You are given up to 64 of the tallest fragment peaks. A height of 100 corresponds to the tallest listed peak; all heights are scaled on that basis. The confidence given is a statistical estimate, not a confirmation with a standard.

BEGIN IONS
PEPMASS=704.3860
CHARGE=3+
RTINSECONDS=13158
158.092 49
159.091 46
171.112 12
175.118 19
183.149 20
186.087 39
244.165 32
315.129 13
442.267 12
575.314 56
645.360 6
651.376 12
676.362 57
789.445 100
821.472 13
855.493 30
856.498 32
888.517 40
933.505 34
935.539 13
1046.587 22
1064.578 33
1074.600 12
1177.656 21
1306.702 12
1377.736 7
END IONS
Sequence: VAEGLPLAGQTWVLTGTLER
Certainty: 0.90
Other candidates: -
Modifications: none; Matched intensity: 53%; From protein: DNA ligase (ligA, Q88F25); Protein's organism: Pseudomonas putida; Measured neutral mass: 2110.136 Da
Interpreted peaks:
mz,ion
175.118,y1
575.314,y5
676.362,y6
789.445,y7
888.517,y8
1074.600,y9
171.112,b2
158.092,y1-17
159.091,W immonium
Apparently also in the isolation window: NAESMSLAEIENGIATFGKK (3+, m/z 704.02): b2 186.087, b3 315.129, y10 1064.578, y11 1177.656, y12 1306.702, y13 1377.736

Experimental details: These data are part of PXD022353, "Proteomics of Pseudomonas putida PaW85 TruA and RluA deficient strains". Species: Pseudomonas putida KT2440. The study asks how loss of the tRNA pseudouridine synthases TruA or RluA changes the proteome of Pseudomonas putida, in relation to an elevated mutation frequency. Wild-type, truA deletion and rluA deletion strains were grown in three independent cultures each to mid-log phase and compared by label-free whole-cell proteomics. Recorded for this sample: strain: PaW85 (KT2440 isogenic); material: whole cells; genotype: rluA deletion; medium: M9 glucose + casamino acids; time: mid-log phase. The sample was digested using trypsin. What were the spectra measured on? LTQ Orbitrap XL.